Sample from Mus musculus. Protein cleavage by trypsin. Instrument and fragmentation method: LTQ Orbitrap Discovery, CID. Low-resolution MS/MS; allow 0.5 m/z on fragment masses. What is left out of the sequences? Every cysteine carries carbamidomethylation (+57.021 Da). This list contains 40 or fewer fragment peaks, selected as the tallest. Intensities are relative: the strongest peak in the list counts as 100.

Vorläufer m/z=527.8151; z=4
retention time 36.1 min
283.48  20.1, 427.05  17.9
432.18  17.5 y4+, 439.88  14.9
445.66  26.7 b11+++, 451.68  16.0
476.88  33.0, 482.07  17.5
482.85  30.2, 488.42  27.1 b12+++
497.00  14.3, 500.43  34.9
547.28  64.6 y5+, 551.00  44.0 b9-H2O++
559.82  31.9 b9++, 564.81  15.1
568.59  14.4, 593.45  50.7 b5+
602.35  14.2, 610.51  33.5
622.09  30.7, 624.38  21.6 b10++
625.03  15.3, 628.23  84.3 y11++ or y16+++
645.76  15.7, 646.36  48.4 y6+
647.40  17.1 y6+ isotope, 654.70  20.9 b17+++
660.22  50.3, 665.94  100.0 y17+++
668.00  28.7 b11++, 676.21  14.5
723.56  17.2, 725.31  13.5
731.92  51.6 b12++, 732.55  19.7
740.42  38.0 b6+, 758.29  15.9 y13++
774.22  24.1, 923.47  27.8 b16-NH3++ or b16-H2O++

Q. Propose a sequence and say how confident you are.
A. IIRPIFLKHESQVDSVVK
Probability correct: 99%

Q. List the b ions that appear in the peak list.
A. b5, b6, b9, b10, b11, b12 and b17.